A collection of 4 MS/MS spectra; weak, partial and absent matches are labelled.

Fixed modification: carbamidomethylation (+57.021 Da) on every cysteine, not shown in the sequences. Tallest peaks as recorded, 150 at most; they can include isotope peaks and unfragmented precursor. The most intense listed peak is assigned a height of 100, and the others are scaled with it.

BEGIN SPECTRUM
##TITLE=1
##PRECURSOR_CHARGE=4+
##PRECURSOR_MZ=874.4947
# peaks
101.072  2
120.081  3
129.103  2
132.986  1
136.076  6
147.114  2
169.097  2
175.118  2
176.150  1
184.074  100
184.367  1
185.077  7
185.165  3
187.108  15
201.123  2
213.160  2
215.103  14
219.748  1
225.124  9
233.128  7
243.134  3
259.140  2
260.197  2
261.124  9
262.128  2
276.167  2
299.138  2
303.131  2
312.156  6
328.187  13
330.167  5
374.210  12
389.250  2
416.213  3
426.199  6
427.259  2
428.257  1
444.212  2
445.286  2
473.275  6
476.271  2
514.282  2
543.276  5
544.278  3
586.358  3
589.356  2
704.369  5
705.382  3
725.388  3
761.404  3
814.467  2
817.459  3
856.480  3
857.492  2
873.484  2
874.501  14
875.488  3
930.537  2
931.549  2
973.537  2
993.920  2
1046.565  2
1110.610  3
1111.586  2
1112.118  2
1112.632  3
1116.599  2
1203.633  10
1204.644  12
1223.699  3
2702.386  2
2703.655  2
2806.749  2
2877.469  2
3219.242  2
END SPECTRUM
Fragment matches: 101.07 is imm Q, 129.10 is y1-H2O, 136.08 is imm Y, 147.11 is y1, 187.11 is a2, 215.10 is b2, 260.20 is y2, 303.13 is SSQ internal, 312.16 is ISE-H2O internal, 328.19 is b3, 330.17 is ISE internal, 374.21 is LPY internal, 416.21 is ISSQ internal, 427.26 is b4, 473.28 is PYLV internal, 476.27 is y4, 514.28 is b5, 586.36 is PYLVI internal, 589.36 is y5, 704.37 is y6, 725.39 is b8-H2O, 761.40 is y7, 856.48 is b9, 1110.61 is y10, 1112.12 is y20^2, 1223.70 is y11
Suggested sequence: DVIVSGTAISSQLPYLVIIDSVIHVLGDISEIK isolated at M+1 (0.90)
Organism: Neurospora crassa | Neutral mass: 3493.950 Da (M+1 peak) | Stretches of unproven order: D1-V2, G6-I9, S10-L13, P14-V22, H24-L26, S30-E31

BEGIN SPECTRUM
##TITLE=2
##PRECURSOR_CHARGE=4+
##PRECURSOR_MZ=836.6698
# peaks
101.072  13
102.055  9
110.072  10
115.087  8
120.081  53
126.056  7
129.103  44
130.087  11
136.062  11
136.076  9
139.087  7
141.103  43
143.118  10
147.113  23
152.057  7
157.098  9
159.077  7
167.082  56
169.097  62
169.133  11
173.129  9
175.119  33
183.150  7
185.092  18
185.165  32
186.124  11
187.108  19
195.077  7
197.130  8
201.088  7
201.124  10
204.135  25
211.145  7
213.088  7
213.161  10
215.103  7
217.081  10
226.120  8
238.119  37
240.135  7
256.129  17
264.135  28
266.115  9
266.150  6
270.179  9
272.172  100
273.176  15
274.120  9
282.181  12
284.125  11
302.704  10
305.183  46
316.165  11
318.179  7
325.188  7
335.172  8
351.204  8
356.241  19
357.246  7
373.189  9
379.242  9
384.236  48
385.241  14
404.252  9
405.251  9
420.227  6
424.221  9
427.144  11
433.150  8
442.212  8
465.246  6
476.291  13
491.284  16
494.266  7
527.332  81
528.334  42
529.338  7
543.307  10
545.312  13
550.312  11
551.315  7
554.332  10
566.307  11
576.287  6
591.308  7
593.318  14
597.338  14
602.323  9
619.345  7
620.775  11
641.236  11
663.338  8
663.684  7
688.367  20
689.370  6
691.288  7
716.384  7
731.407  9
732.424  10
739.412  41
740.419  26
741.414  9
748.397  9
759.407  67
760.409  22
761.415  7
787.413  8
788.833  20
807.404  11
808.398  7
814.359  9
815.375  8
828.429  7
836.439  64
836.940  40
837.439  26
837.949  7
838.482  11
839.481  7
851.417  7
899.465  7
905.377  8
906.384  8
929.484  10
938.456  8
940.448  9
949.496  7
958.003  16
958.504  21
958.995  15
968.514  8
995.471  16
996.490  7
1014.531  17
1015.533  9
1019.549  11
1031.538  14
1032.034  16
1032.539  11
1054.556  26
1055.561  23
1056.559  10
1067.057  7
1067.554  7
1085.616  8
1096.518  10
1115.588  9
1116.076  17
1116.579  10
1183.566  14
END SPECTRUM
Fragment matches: 101.07 is imm Q, 102.06 is imm E, 120.08 is imm F, 129.10 is y1-H2O, 130.09 is y1-NH3, 147.11 is y1, 186.12 is y2-H2O, 187.11 is a2, 204.14 is y2, 215.10 is b2, 238.12 is APS-H2O internal, 240.14 is APA internal, 256.13 is APS internal, 282.18 is PLA internal, 284.13 is b3-H3PO4, 305.18 is y3, 316.17 is PAF internal, 373.19 is PAFG internal, 404.25 is y4, 405.25 is PPPL internal, 424.22 is PSAPA internal, 476.29 is PPPLA internal, 491.28 is y5, 566.31 is PSRQP internal, 593.32 is y12-H2O^2, 602.32 is y12^2, 619.35 is y6, 688.37 is b7-H3PO4, 689.37 is b7-H3PO4 iso1, 732.42 is y7, 759.41 is b8-H3PO4, 760.41 is b8-H3PO4 iso1, 761.42 is b8-H3PO4 iso2, 929.48 is y18^2, 949.50 is y19-NH3^2, 958.00 is y19^2, 958.50 is y19^2 iso1, 1014.53 is b11-H3PO4, 1015.53 is b11-H3PO4 iso1, 1019.55 is y10, 1031.54 is y20^2, 1032.03 is y20^2 iso1, 1032.54 is y20^2 iso2, 1067.06 is y21^2, 1067.55 is y21^2 iso1, 1115.59 is y22^2
Suggested sequence: DVS(+79.97)PPPLAPSAPAFGSVPSRQPSSAEIQSVTGK isolated at M+2 (0.90)
Organism: Neurospora crassa | Neutral mass: 3342.650 Da (M+2 peak) | Stretches of unproven order: D1-V2, S3-A11, S16-Q21, P22-S23, S24-E26

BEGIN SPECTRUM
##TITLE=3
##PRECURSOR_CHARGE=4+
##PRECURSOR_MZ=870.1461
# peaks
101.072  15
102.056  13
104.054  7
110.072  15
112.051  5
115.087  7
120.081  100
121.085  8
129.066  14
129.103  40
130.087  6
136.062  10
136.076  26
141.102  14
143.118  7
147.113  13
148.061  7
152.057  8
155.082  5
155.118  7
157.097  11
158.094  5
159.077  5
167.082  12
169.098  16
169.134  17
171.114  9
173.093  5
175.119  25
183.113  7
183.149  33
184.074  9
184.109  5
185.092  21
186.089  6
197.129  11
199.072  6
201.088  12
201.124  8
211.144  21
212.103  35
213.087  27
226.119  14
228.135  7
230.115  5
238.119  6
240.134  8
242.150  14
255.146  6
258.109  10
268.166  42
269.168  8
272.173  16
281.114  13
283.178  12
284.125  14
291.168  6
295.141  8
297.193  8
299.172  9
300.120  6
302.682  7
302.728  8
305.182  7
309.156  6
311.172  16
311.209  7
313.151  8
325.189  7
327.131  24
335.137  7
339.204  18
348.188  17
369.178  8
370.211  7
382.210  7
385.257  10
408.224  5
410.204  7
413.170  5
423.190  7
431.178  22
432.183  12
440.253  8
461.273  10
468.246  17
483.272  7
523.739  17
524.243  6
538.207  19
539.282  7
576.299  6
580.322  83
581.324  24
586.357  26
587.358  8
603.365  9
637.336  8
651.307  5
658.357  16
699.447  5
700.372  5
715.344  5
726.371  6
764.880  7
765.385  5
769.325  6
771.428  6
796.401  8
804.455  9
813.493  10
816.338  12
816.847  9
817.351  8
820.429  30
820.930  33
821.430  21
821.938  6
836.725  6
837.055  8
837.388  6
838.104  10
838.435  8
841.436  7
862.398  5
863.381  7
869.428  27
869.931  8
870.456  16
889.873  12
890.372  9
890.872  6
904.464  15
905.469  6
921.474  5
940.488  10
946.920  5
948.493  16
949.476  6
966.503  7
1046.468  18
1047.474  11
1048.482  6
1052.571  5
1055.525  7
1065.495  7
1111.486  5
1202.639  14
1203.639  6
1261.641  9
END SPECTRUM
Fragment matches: 102.06 is imm E, 104.05 is imm M, 120.08 is imm F, 121.09 is imm F iso1, 136.08 is imm Y, 158.09 is y1-NH3, 175.12 is y1, 242.15 is LGA internal, 255.15 is y2-NH3, 258.11 is ADA internal, 268.17 is PLG internal, 269.17 is PLG internal iso1, 272.17 is y2, 309.16 is PPN internal, 311.17 is PVN internal, 335.14 is b3, 339.20 is PLGA internal, 369.18 is AEAP internal, 408.22 is PPVN internal, 423.19 is b8-H2O^2, 468.25 is PLGAE internal, 483.27 is y4, 523.74 is y9^2, 524.24 is y9^2 iso1, 539.28 is PLGAEA internal, 580.32 is y5, 581.32 is y5 iso1, 816.34 is b15^2, 816.85 is b15^2 iso1, 817.35 is b15^2 iso2, 862.40 is y7, 863.38 is b8, 889.87 is b16^2, 890.37 is b16^2 iso1, 890.87 is b16^2 iso2, 948.49 is y9-H3PO4, 1046.47 is y9, 1047.47 is y9 iso1, 1048.48 is y9 iso2
Suggested sequence: YGNADADRPPVNMDDFIPLGAEAPSTT(+79.97)PPNPR isolated at M+2 (0.50); alternatively YGNADADRPPVNMDDFIPLGAEAPST(+79.97)TPPNPR isolated at M+2 (0.20); alternatively YGNADADRPPVNMDDFIPLGAEAPS(+79.97)TTPPNPR isolated at M+2 (0.15)
Organism: Neurospora crassa | Neutral mass: 3476.555 Da (M+2 peak)

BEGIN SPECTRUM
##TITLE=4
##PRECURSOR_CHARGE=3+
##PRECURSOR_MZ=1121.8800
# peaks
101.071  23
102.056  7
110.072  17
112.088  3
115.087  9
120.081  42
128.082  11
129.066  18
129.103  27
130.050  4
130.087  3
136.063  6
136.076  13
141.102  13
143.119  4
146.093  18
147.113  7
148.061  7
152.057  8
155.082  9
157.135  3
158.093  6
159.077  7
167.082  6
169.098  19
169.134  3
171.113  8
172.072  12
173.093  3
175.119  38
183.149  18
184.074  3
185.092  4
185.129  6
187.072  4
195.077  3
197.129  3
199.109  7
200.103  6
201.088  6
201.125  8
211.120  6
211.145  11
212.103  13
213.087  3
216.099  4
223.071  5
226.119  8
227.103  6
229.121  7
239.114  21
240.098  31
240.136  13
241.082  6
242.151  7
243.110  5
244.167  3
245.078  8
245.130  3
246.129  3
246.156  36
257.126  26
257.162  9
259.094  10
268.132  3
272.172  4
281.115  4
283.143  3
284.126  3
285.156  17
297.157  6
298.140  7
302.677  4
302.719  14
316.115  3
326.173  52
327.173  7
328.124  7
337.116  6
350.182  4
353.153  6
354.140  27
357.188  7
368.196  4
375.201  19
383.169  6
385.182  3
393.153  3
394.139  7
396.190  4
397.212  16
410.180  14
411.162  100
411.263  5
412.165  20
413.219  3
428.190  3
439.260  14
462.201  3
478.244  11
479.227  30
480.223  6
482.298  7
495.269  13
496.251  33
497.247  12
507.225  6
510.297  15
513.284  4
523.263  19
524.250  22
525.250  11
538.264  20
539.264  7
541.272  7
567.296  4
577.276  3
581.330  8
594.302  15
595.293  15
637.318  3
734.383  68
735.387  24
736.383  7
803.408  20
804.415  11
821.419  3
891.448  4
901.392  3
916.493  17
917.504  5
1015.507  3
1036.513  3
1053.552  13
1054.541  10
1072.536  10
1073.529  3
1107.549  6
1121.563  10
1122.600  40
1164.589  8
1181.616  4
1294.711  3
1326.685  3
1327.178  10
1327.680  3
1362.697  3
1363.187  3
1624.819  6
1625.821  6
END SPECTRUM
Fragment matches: 101.07 is a1, 102.06 is imm E, 110.07 is imm H, 112.09 is imm R-NH3, 120.08 is imm F, 129.07 is AG internal, 136.08 is imm Y, 141.10 is AP-CO internal, 143.12 is GI-CO internal, 157.14 is IA-CO internal, 158.09 is y1-NH3, 169.10 is AP internal, 169.13 is PV-CO internal, 171.11 is GI internal, 172.07 is NG internal, 173.09 is EA-CO internal, 175.12 is y1, 183.15 is PL-CO internal, 185.13 is IA internal, 197.13 is PV internal, 200.10 is AAG internal, 201.09 is EA internal, 211.15 is PL internal, 216.10 is SQ internal, 239.11 is b2-H2O, 240.10 is b2-NH3, 242.15 is LQ internal, 243.11 is QN internal, 246.16 is y2, 257.13 is b2, 285.16 is NGI internal, 326.17 is PLD internal, 327.17 is PLD internal iso1, 353.15 is b3-H2O, 354.14 is b3-NH3, 357.19 is y3-H2O, 375.20 is y3, 410.18 is b4-H2O, 411.16 is b4-NH3, 412.17 is b4-NH3 iso1, 428.19 is b4, 523.26 is b5-H2O, 524.25 is b5-NH3, 525.25 is b5-NH3 iso1, 538.26 is y4, 539.26 is y4 iso1, 541.27 is b5, 581.33 is PLDLAA internal, 594.30 is b6-H2O, 734.38 is y6, 735.39 is y6 iso1, 803.41 is y7-H3PO4, 804.42 is y7-H3PO4 iso1, 901.39 is y7, 916.49 is y8-H3PO4, 917.50 is y8-H3PO4 iso1, 1036.51 is y19-H3PO4^2, 1053.55 is y9-H3PO4, 1107.55 is y21-H3PO4^2, 1181.62 is y10-H3PO4, 1326.69 is y25-H3PO4^2, 1327.18 is y25-H3PO4^2 iso1, 1327.68 is y25-H3PO4^2 iso2, 1624.82 is y14-H3PO4, 1625.82 is y14-H3PO4 iso1
Suggested sequence: QQNGIAPLDLAAGSFGVSQDLQHLS(+79.97)PVYEAR isolated at M+2 (0.85)
Organism: Neurospora crassa | Neutral mass: 3362.618 Da (M+2 peak) | Stretches of unproven order: N3-G4, A6-L24, P26-V27

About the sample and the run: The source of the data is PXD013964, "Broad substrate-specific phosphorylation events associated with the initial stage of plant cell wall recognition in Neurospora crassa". The origin of the sample is Neurospora crassa. The peptides result from digestion with trypsin. MS/MS acquired on Q Exactive.